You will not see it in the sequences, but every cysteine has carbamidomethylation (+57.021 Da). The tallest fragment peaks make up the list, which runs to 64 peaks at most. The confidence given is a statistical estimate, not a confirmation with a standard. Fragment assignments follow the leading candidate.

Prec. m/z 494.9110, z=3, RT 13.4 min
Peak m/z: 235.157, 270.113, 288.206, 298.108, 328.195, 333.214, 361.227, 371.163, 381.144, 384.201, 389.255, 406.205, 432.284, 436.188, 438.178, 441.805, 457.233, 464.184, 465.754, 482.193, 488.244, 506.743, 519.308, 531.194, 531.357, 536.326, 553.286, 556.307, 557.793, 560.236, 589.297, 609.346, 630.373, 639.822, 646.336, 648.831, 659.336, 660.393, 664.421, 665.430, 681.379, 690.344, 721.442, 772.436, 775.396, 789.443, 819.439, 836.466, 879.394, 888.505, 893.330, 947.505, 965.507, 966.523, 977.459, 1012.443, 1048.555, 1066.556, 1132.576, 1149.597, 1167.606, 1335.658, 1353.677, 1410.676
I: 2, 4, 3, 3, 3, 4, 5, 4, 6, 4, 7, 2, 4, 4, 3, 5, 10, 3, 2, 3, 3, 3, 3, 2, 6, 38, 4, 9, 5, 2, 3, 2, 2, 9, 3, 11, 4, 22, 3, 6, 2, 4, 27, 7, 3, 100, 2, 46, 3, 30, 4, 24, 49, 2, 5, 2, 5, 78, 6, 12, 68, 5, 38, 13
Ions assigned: 288.21: y2, 298.11: b3-H2O, 361.23: y6^2+, 389.26: y3, 536.33: y4, 639.82: y11-H2O^2+, 648.83: y11^2+, 664.42: y5, 721.44: y6, 819.44: y7-NH3, 836.47: y7, 947.51: y8-H2O, 965.51: y8, 1048.56: y9-H2O, 1066.56: y9, 1149.60: y10-H2O, 1167.61: y10, 1335.66: y12-H2O, 1353.68: y12
Likeliest peptide: EGETTEDGKFTLR [0.99]
Modified residues: none
Molecular formula: C62H99N17O25
Theoretical neutral mass: 1481.6998 Da
Precursor mass error: +7.7 ppm
Explained intensity: 57%
Backbone bonds with an ion: 11 of 12
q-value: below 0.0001
Order not fixed by the main ion series: L12-R13

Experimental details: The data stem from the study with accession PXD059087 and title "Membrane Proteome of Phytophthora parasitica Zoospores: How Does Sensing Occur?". Sample species: Phytophthora nicotianae. Sample details: material: zoospore flagella membrane fraction; time: zoospore stage; medium: V8 liquid medium, then 2% water agar for 7 days, zoospores released in water; extract: membrane-enriched (Mem-PER), SDS-PAGE gel band in-gel tryptic digest. The protease here was trypsin. The experiment used timsTOF Pro as its mass spectrometer.